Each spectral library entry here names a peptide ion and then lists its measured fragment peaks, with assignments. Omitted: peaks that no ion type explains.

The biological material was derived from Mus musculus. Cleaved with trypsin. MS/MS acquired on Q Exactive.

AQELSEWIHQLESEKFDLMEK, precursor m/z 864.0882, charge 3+
mz = 147.113 | y = 13 | id = y1
mz = 159.092 | y = 13 | id = imm W
mz = 183.077 | y = 70 | id = b2-17
mz = 199.071 | y = 10 | id = internal SE-18
mz = 200.103 | y = 100 | id = b2
mz = 217.082 | y = 12 | id = internal SE
mz = 258.109 | y = 11 | id = internal QE
mz = 258.145 | y = 18 | id = y2-18
mz = 266.125 | y = 16 | id = internal HQ
mz = 276.156 | y = 19 | id = y2
mz = 312.119 | y = 23 | id = b3-17
mz = 329.146 | y = 74 | id = b3
mz = 403.161 | y = 14 | id = internal SEW
mz = 407.196 | y = 23 | id = y3
mz = 508.252 | y = 10 | id = internal HQLE
mz = 520.280 | y = 40 | id = y4
mz = 635.308 | y = 20 | id = y5
mz = 740.359 | y = 12 | id = y12-17^2
mz = 782.374 | y = 33 | id = y6
mz = 817.397 | y = 56 | id = y13^2
mz = 873.939 | y = 18 | id = y14^2
mz = 910.471 | y = 21 | id = y7
mz = 966.981 | y = 26 | id = y15^2
mz = 1031.501 | y = 14 | id = y16^2
mz = 1039.511 | y = 13 | id = y8
mz = 1075.018 | y = 53 | id = y17^2
mz = 1123.046 | y = 10 | id = y18-17^2
mz = 1126.547 | y = 29 | id = y9
mz = 1131.561 | y = 25 | id = y18^2
mz = 1187.069 | y = 13 | id = y19-18^2
mz = 1187.580 | y = 22 | id = y19-18^2 13C
mz = 1196.081 | y = 44 | id = y19^2
mz = 1196.582 | y = 73 | id = y19^2 13C
mz = 1255.590 | y = 26 | id = y10
mz = 1368.671 | y = 41 | id = y11
mz = 1496.724 | y = 19 | id = y12
mz = 1633.790 | y = 36 | id = y13
Assignment confidence: 0.99